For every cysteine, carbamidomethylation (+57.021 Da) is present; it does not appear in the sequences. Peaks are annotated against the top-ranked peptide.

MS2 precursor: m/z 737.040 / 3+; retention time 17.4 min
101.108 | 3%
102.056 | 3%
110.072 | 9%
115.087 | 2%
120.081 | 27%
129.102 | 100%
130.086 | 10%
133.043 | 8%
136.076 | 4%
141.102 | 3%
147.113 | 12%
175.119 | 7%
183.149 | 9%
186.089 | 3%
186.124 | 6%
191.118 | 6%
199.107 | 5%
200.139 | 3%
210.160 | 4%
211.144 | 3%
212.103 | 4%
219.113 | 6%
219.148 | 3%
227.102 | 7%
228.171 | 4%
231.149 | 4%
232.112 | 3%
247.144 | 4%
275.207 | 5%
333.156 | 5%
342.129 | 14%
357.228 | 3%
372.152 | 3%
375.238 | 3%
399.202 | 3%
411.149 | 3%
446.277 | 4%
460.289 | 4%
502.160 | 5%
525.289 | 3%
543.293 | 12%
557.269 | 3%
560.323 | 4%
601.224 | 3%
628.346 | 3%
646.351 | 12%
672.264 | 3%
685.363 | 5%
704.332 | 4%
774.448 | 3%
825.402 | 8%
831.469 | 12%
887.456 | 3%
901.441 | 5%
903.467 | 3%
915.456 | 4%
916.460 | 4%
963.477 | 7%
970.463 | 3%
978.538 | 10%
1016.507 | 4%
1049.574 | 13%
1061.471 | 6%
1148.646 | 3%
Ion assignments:
- y1, 147.113
- y2, 275.207
- y4, 460.289
- y6, 646.351
- y7, 774.448
- y8, 831.469
- y9, 978.538
- y10, 1049.574
- y10(2+), 525.289
- y11, 1148.646
- y15(2+), 825.402
- b2, 228.171
- b3, 375.238
- b4, 446.277
- b5, 560.323
- b8, 901.441
- b9, 1061.471
- y1-H2O, 129.102
- y1-NH3, 130.086
- y6-H2O, 628.346
- b2-H2O, 210.160
- b2-NH3, 211.144
- b3-H2O, 357.228
- b5-NH3, 543.293
- a1, 101.108
- int(FAN), 333.156
- int(PED), 342.129
- int(GENA), 372.152
- int(PEDC), 502.160
- int(PEDCVA), 672.264
- immonium E, 102.056
- immonium F, 120.081
- immonium C(cam), 133.043
Top candidate: KVFANPEDCVAFGKGENAKK
Confidence in the match: 99%
Elemental formula: C97H153N27O30S
Calculated monoisotopic mass: 2208.0997 Da
Organism: Homo sapiens
Measured neutral mass: 2208.098 Da
Order not shown by the fragments: K1-V2, P6-D8, G15-E16, N17-A18

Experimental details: The sample is from Homo sapiens. The study asks whether the functional state of cancer-associated fibroblasts can be read from breast tumor tissue proteomes by comparing them with reference proteomes of primary mammary fibroblasts (quiescent, TGFβ- or IL-1β-treated) and a breast carcinoma cell line. This dataset holds the tumor-distant biopsy sections from three breast adenocarcinoma patients, with runs numbered 1 to 8 per patient and each run injected twice. Digested with trypsin. Peptides were fragmented with HCD.